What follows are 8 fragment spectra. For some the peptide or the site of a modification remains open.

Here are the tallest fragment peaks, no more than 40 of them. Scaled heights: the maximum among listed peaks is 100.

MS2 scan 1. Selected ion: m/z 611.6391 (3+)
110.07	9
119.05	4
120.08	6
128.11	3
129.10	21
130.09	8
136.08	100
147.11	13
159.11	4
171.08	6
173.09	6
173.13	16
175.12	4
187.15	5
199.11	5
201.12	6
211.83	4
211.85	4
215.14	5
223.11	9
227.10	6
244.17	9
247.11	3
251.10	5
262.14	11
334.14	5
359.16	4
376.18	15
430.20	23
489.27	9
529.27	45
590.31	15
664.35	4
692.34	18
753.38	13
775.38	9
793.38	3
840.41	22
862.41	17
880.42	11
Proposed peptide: [+57.0215]-RTDVYTSLSYTLNDK - moderate, 65%; or RTD[+57.0215]VYTSLSYTLNDK - very weak, 5%
The doubt is over which residue is modified.
Peaks accounted for (best match): 129.10: y1-H2O; 130.09: y1-NH3; 136.08: imm. Y; 147.11: y1; 173.13: int. SL-CO; 187.15: int. TL-CO; 201.12: int. SL; 215.14: int. TL; 223.11: int. SY-CO; 251.10: int. SY; 262.14: y2; 359.16: y3-NH3; 376.18: y3; 430.20: b3; 489.27: y4; 529.27: b4; 590.31: y5; 664.35: a5; 692.34: b5; 753.38: y6; 775.38: b6-H2O; 793.38: b6; 840.41: y7; 862.41: b7-H2O; 880.42: b7

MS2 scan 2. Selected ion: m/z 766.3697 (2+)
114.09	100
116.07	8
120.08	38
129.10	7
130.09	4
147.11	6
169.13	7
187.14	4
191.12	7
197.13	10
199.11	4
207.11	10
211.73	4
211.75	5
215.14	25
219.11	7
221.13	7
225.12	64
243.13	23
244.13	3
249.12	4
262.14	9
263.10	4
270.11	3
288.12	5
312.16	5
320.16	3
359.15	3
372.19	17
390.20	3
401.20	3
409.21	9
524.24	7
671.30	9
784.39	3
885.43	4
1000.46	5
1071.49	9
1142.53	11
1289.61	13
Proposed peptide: [+42.0106]-VTFAADTLFDFDK - strong, 85%
Explained intensity: 88%
Organism: Cupriavidus necator
Peaks accounted for: 114.09: a1; 120.08: imm. F; 129.10: y1-H2O; 130.09: y1-NH3; 147.11: y1; 191.12: int. FA-CO; 215.14: a2; 219.11: int. FA; 221.13: int. TF-CO; 225.12: b2-H2O; 243.13: b2; 244.13: y2-H2O; 249.12: int. TF; 262.14: y2; 263.10: int. FD; 270.11: int. ADT-H2O; 288.12: int. ADT; 320.16: int. TFA; 359.15: int. AADT; 372.19: b3-H2O; 390.20: b3; 401.20: int. ADTL; 409.21: y3; 524.24: y4; 671.30: y5; 784.39: y6; 885.43: y7; 1000.46: y8; 1071.49: y9; 1142.53: y10; 1289.61: y11

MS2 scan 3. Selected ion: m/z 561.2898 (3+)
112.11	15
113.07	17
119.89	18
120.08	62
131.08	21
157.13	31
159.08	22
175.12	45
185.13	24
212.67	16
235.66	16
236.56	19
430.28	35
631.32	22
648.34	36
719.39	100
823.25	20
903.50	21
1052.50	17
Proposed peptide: GTSTFDGLALAW[+31.9898]AIAR - weak, 40%
Peaks accounted for: 120.08: imm. F; 131.08: a2; 157.13: int. LA-CO; 159.08: b2; 175.12: y1; 185.13: int. LA; 430.28: y4; 631.32: y5-NH3; 648.34: y5; 719.39: y6; 903.50: y8

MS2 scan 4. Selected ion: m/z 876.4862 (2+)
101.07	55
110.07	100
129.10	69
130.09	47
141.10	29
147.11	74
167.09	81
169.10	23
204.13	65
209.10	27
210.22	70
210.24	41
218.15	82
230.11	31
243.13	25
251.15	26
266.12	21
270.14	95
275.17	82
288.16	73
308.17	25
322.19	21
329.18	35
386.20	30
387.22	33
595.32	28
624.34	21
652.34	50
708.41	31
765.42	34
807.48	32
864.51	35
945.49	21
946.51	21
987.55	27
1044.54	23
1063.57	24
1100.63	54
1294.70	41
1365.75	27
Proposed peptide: SSLVAH[+57.0215]LVAQTQLEAK - moderate, 70%
Peaks accounted for: 101.07: imm. Q; 110.07: imm. H; 129.10: y1-H2O; 130.09: y1-NH3; 147.11: y1; 218.15: y2; 230.11: int. QT; 243.13: int. LE; 266.12: int. AH[+57.0215]; 270.14: b3-H2O; 288.16: b3; 308.17: int. H[+57.0215]L; 329.18: y3-H2O; 387.22: b4; 624.34: a6; 652.34: b6; 765.42: b7; 987.55: y9; 1100.63: y10; 1294.70: y11; 1365.75: y12

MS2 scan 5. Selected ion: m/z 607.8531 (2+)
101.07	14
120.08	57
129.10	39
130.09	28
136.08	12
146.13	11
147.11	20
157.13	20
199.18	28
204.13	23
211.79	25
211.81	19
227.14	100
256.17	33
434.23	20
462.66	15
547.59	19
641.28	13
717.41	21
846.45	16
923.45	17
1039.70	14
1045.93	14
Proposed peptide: AAIIEGLLTE[+57.0215]K - moderate, 70%
Peaks accounted for: 129.10: y1-H2O; 130.09: y1-NH3; 147.11: y1; 256.17: b3; 434.23: y3; 717.41: y6; 846.45: y7

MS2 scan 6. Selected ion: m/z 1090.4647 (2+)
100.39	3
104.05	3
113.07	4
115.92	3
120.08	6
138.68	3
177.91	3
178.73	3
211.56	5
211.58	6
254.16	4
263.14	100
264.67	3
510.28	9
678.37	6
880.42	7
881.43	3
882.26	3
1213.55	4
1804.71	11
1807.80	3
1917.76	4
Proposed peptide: RPQQPASN[+0.9840]GFEDMDDDIPF - strong, 85%
Explained intensity: 76%
Peaks accounted for: 104.05: imm. M; 120.08: imm. F; 254.16: b2; 263.14: y2; 510.28: b4; 678.37: b6; 880.42: b8; 1213.55: b11; 1804.71: b16

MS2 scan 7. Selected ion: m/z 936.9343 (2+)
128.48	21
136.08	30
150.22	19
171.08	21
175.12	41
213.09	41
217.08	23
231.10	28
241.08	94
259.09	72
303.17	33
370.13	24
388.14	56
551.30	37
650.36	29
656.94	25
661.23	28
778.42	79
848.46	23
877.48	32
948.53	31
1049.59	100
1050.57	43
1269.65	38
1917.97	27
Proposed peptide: [+42.0106]-TDETDGYTAVQVTFGAR - strong, 85%
Explained intensity: 78%
Organism: Cupriavidus necator
Peaks accounted for: 136.08: imm. Y; 175.12: y1; 217.08: int. TD; 231.10: a2; 241.08: b2-H2O; 259.09: b2; 303.17: y3; 370.13: b3-H2O; 388.14: b3; 551.30: y5; 650.36: y6; 661.23: b6; 778.42: y7; 877.48: y8; 948.53: y9; 1049.59: y10; 1269.65: y12

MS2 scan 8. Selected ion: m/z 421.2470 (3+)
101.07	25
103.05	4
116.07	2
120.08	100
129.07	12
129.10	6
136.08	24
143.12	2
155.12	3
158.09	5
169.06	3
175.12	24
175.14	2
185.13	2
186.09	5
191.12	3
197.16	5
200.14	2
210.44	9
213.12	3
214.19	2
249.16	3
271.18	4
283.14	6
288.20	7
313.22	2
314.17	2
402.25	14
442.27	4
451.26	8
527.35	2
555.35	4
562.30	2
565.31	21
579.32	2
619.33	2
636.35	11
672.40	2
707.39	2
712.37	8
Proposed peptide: KIAEIAGQYLR - moderate, 75%; or KLAEIAGQYLR - very weak, 20%
Leucine and isoleucine cannot be told apart here.
Peaks accounted for (best match): 101.07: imm. Q; 136.08: imm. Y; 158.09: y1-NH3; 175.12: y1; 213.12: b4-NH3++; 214.19: a2; 271.18: y2-NH3; 288.20: y2; 313.22: b3; 314.17: int. IAE; 442.27: b4; 451.26: y3; 527.35: a5; 555.35: b5; 562.30: y4-NH3; 579.32: y4; 619.33: y5-NH3; 636.35: y5; 707.39: y6

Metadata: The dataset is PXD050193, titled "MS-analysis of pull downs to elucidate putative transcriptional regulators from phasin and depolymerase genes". Sample: Cupriavidus necator H16. Protein cleavage by trypsin. Data were collected on Q Exactive HF. Fragments with a clear isotope pattern were recalculated as singly charged ions.